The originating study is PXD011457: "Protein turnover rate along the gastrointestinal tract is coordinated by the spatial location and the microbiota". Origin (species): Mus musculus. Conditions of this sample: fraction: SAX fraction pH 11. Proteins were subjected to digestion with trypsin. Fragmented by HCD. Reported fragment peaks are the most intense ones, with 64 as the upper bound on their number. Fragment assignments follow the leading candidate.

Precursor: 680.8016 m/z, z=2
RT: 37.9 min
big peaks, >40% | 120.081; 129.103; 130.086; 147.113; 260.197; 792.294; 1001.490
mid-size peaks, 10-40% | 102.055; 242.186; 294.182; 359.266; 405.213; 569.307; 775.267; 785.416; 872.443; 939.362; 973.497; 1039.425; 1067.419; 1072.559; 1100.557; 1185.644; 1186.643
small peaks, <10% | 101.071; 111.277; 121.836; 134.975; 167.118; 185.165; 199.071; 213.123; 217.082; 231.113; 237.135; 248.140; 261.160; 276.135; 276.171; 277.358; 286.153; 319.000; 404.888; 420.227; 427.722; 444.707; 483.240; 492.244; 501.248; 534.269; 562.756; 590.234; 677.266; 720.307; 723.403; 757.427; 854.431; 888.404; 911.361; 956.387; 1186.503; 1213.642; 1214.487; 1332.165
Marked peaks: 147.113: y1 | 294.182: y2 | 569.307: y4 | 286.153: b2 | 590.234: b5 | 677.266: b6 | 792.294: b7 | 939.362: b8 | 1067.419: b9 | 1214.487: b10 | 129.103: y1-H2O | 130.086: y1-NH3 | 276.171: y2-H2O | 405.213: y3-NH3 | 775.267: b7-NH3 | 911.361: a8 | 1039.425: a9 | 248.140: internal FQ-CO | 276.135: internal FQ | 101.071: Imm-Q | 102.055: Imm-E | 120.081: Imm-F
Peptide call: REGSC(cam)SDFQFK
Confidence: firm
Alternative assignments: none close
Modifications: carbamidomethylation on C5; Calculated monoisotopic mass: 1359.5877 Da; Error: +0.7 ppm; Taxon: Mus musculus; Neutral mass: 1359.589 Da; Order not fixed by the main ion series: R1-E2, G3-C5